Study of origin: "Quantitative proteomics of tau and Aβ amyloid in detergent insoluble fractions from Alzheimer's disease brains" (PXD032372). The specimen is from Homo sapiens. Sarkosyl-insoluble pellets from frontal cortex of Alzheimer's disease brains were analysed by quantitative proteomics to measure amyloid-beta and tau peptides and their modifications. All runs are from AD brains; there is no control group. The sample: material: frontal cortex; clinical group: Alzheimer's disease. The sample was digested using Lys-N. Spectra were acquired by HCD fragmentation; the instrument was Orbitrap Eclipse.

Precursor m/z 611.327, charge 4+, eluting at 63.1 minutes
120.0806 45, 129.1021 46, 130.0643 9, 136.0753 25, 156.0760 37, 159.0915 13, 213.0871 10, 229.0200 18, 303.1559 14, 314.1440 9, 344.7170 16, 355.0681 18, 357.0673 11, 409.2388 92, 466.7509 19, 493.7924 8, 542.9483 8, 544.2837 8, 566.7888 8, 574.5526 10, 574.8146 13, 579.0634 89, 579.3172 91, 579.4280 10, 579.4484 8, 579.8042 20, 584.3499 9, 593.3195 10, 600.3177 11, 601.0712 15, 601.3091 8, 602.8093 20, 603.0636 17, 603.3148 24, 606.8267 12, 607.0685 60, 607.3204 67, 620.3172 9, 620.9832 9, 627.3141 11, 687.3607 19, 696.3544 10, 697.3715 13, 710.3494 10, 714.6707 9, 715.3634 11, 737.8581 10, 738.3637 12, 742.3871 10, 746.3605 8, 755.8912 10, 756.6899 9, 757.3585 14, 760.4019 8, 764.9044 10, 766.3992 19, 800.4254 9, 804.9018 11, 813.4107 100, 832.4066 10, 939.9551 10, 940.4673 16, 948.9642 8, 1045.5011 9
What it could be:
1. KARVEVERDNLAEDIMRLRE (probable)
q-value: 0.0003
Species: Homo sapiens
Order taken from the database: K1-R3, V4-E5, V6-E7, D9-L11, A12-E13, I15-E20
Peak annotations: b14^2 at 813.41 | y6^2 at 409.24 | parent-NH3^4+i at 607.32 | parent-NH3^4 at 607.07 | y5-NH3 at 687.36 | y7^2 at 466.75 | y12^2+i at 738.36 | parent-H2O^4 at 606.83 | b14-NH3^2 at 804.90 | y17^3 at 696.35 | y12^2 at 737.86 | b13^2 at 755.89 | y15^3 at 620.32 | b5 at 584.35 | y13^3 at 544.28 | y9^2 at 566.79